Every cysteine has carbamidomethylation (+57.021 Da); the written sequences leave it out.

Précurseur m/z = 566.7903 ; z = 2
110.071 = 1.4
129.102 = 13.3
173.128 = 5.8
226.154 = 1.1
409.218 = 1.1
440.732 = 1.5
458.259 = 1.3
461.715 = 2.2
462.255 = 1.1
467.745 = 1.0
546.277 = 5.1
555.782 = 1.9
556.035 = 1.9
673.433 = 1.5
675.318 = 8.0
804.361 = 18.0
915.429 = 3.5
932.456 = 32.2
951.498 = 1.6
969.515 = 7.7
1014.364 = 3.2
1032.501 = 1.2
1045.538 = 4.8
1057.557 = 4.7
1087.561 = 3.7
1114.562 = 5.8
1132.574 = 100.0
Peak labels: 110.071 = H immonium | 173.128 = a2 | 409.218 = y3 | 440.732 = b7++ | 458.259 = b4 | 546.277 = y4 | 675.318 = y5 | 804.361 = y6 | 915.429 = y7-NH3 | 932.456 = y7 | 951.498 = b8 | 1045.538 = y8 | 1132.574 = prec
Proposed peptides:
1. SLKEEHRAY 0.99
Monoisotopic mass: 1131.5673 Da | Matched intensity: 79% | From protein: DNA-binding protein Ikaros (IKZF1, Q13422) | Residues: 427-435 | Order not fixed by the main ion series: none

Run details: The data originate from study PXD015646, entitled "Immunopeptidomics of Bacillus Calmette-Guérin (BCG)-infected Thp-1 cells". Conditions of this sample: organism: Homo sapiens infected with Mycobacterium bovis BCG; strain: THP-1; material: macrophage-like cells (PMA-differentiated); treatment: infection with BCG-GFP; extract: HLA class I-bound peptides (W6/32 immunoprecipitation); fraction: pooled odd HPLC fractions. The peptides were measured without protease digestion. Measured on Orbitrap Fusion Lumos.